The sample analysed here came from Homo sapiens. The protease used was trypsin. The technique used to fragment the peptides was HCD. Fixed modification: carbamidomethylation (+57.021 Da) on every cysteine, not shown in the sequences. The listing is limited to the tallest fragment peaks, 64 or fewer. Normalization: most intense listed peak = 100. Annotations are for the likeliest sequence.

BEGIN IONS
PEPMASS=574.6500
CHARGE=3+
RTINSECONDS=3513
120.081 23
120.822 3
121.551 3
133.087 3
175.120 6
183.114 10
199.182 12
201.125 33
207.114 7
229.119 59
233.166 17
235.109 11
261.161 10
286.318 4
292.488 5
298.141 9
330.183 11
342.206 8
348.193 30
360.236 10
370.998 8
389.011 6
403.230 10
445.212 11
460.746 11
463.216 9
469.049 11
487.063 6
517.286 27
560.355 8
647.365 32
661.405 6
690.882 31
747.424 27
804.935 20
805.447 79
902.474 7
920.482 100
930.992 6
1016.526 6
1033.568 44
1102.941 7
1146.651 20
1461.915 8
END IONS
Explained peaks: 175.120 y1 +R, 360.236 y3 +GK, 560.355 y5 +SI, 661.405 y6 +T, 805.447 y8 +GS, 403.230 y8^2, 920.482 y9 +D, 460.746 y9^2, 1033.568 y10 +I, 517.286 y10^2, 1146.651 y11 +L, 647.365 y12^2 +F, 690.882 y13^2 +S, 747.424 y14^2 +L, 804.935 y15^2 +D, 229.119 b2 +ID, 342.206 b3 +L, 902.474 y9-H2O, 201.125 a2, 207.114 int. SF-CO, 233.166 int. FL-CO, 235.109 int. SF, 261.161 int. FL, 330.183 int. LSF-H2O, 348.193 int. LSF, 120.081 F immonium
Ranking:
- IDLSFLIDGSTSIGKR (prob. 90%)
Mods: none
Elemental formula: C76H128N20O25
Theoretical neutral mass: 1720.9359 Da
Precursor mass error: -4.5 ppm
Explained intensity: 84%
Source protein: Vitrin (VIT, Q6UXI7)
Protein positions: 292-307